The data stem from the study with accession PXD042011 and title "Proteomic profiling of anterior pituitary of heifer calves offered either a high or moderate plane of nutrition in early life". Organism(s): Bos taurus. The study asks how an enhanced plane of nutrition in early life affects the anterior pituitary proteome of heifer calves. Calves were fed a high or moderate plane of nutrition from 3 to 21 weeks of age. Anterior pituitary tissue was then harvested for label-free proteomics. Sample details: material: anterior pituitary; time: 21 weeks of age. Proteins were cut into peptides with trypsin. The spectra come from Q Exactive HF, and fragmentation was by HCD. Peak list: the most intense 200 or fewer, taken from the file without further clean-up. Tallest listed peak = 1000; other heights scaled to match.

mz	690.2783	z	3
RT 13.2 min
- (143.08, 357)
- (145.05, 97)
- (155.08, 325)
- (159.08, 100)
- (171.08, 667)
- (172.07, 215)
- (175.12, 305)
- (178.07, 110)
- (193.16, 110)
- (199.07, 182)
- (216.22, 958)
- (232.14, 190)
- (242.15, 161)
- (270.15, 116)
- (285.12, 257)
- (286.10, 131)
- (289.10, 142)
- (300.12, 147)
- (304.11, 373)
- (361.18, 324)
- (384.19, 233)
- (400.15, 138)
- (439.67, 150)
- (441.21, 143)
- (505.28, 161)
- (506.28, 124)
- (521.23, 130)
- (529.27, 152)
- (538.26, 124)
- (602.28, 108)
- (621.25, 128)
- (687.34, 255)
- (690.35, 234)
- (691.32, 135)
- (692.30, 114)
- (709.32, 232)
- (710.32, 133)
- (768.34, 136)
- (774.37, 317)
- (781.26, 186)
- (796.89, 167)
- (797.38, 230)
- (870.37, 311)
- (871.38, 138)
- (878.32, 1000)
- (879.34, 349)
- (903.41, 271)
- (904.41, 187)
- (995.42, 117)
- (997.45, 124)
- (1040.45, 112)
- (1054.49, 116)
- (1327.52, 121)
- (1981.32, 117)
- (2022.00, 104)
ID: RATAESASEC[+57.0215]QPC[+57.0215]DC[+57.0215]NGR
Match confidence: 99%
PTMs: carbamidomethylation on C10, carbamidomethylation on C13 and carbamidomethylation on C15; Formula: C76H125N29O33S3; Explained intensity: 26%; Bond coverage: 9 of 17; Taxon: Bos taurus; Neutral mass: 2067.813 Da
Labelled peaks:
mz,ion
175.12,y1
232.14,y2
439.67,y7^2+
529.27,b5
621.25,y5
687.34,b7
774.37,b8
781.26,y6
878.32,y7
903.41,b9
904.41,b9 13C